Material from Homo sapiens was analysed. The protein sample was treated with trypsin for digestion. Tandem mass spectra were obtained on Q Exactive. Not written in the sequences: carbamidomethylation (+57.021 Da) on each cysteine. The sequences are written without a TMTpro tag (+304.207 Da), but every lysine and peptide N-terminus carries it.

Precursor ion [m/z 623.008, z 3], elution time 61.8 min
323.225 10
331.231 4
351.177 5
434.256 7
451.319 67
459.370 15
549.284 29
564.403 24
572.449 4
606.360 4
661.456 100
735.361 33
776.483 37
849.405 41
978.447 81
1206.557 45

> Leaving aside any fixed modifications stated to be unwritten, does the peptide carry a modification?
The answer is no.

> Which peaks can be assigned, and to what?
451.319 -> y1 | 564.403 -> y2 | 661.456 -> y3 | 331.231 -> y3²⁺ | 776.483 -> y4 | 434.256 -> b1 | 549.284 -> b2 | 735.361 -> b3 | 849.405 -> b4 | 978.447 -> b5 | 1206.557 -> b7

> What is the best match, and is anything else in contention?
EDWNEIDPIK
How sure: firm, 99%

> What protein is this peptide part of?
Polypeptide N-acetylgalactosaminyltransferase 2 (GALNT2, Q10471), residues 43 to 52.

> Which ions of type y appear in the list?
y1, y2, y3 and y4.